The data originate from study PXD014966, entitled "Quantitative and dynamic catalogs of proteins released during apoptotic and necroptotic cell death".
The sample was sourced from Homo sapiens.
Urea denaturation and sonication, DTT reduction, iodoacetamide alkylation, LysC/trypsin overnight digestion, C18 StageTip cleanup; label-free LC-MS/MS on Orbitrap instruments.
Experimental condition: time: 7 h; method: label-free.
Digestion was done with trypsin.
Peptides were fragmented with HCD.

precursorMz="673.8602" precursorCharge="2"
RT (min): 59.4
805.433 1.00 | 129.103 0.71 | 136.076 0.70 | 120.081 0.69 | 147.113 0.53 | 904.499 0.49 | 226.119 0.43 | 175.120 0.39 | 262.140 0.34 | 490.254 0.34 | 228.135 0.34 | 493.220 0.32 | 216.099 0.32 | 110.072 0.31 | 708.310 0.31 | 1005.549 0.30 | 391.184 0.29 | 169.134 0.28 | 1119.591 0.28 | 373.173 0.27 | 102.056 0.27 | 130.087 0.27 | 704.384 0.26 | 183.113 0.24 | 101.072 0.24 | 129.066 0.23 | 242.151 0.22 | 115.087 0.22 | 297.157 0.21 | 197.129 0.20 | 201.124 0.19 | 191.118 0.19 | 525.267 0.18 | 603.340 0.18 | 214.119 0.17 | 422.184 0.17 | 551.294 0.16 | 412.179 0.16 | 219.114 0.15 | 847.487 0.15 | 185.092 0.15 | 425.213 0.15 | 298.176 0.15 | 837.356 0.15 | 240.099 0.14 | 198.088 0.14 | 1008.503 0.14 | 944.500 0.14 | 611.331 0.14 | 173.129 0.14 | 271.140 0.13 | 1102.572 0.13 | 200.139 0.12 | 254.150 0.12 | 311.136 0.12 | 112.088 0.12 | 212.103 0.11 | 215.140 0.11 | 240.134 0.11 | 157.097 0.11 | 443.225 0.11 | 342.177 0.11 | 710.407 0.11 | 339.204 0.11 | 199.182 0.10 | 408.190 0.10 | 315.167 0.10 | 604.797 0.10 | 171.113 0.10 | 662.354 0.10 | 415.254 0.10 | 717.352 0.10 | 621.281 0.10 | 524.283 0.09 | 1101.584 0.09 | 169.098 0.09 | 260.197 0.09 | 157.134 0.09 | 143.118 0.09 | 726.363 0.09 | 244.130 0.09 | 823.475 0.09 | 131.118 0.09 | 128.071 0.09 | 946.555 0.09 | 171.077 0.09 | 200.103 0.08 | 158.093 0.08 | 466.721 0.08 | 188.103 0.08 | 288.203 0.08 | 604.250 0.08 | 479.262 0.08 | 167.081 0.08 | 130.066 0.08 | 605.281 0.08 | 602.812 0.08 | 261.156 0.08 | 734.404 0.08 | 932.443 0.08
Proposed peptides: {"AGVNTVTTLVEN[Deamidated]K": "98%"}
Molecular formula: C57H99N15O22 | Calculated monoisotopic mass: 1345.7089 Da | Explained intensity: 43% | Cleavages seen: 11 of 12 | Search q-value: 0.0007 | Organism: Homo sapiens | Order not fixed by the main ion series: A1-G2
Fragment ions:
ion	m/z
a2+	101.072
imm E	102.056
b2+	129.066
y1-H2O+	129.103
y1-NH3+	130.087
y1+	147.113
a3+	200.139
b3+	228.135
y2-H2O+	244.130
y2+	262.140
int GVN	271.140
int VNT-H2O	297.157
int VNT	315.167
b4+	342.177
y3-H2O+	373.173
y3+	391.184
int VTTL	415.254
b5-H2O+	425.213
b5+	443.225
y4+	490.254
b6-H2O+	524.283
b6-NH3+	525.267
y10-H2O++	551.294
y5+	603.340
y6+	704.384
y7+	805.433
y8+	904.499
y9+	1005.549
y10-H2O+	1101.584
y10-NH3+	1102.572
y10+	1119.591